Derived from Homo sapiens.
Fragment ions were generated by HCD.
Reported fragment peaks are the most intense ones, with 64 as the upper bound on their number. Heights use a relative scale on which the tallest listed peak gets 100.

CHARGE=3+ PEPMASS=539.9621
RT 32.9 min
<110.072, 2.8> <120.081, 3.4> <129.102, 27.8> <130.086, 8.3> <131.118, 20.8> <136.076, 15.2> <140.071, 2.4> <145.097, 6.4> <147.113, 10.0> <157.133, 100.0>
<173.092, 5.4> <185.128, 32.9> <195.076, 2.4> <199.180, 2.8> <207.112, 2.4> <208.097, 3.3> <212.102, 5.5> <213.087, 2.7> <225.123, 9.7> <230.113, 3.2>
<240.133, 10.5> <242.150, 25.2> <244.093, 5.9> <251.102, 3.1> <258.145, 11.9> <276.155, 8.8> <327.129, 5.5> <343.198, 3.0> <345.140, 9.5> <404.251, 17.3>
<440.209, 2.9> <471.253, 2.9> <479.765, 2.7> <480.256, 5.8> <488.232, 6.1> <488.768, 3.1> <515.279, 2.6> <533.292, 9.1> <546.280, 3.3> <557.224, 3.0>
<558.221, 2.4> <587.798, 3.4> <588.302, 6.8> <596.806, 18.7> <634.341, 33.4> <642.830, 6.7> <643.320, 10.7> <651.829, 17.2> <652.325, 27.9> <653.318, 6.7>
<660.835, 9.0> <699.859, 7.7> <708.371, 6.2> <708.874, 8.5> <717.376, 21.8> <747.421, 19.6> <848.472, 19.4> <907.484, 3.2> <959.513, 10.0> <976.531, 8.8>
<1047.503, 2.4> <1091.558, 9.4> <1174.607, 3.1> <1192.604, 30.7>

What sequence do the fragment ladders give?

Charge 3+ and m/z 539.9621 put the neutral mass of the precursor at 1616.864 Da.

y-ion ladder, read starting at the C-terminus, from H2O plus a proton (19.018):
y1 147.113: +128.095 = K
y2 276.155: +129.042 = E
y3 404.251: +128.096 = K
y4 533.292: +129.041 = E
y5 634.341: +101.049 = T
y6 747.421: +113.080 = L/I
y7 848.472: +101.051 = T
y8 976.531: +128.059 = Q
y9 1091.558: +115.027 = D
y10 1192.604: +101.046 = T
Delta mass, final y ion to intact peptide (MH+): 425.27 = a gap of unknown composition

Sequence with mass gaps: <425.27>TDQTLTEKEK. L is written for L/I.

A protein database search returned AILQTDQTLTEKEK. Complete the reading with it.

- AILQ: calculated 425.264, observed 425.27
Its calculated mass is 1616.862 Da, and the precursor gives 1616.864.

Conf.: 99%
Identified fragments:
ion	m/z
y(1)	147.113
y(2)	276.155
y(3)	404.251
y(4)	533.292
y(5)	634.341
y(6)	747.421
y(7)	848.472
y(8)	976.531
y(8)^2	488.768
y(9)	1091.558
y(9)^2	546.280
y(10)	1192.604
y(10)^2	596.806
y(11)^2	660.835
y(12)^2	717.376
b(2)	185.128
y(1)-18	129.102
y(1)-17	130.086
y(2)-18	258.145
y(4)-18	515.279
y(8)-18^2	479.765
y(8)-17^2	480.256
y(10)-18^2	587.798
y(11)-18^2	651.829
y(11)-17^2	652.325
y(12)-18^2	708.371
a(2)	157.133
int. QT-18	212.102
int. QT	230.113
int. LQ	242.150
int. DQ	244.093
int. QTD-18	327.129
int. LQT	343.198
int. QTD	345.140
int. TEKE	488.232
y(12)-18^2 isotope	708.874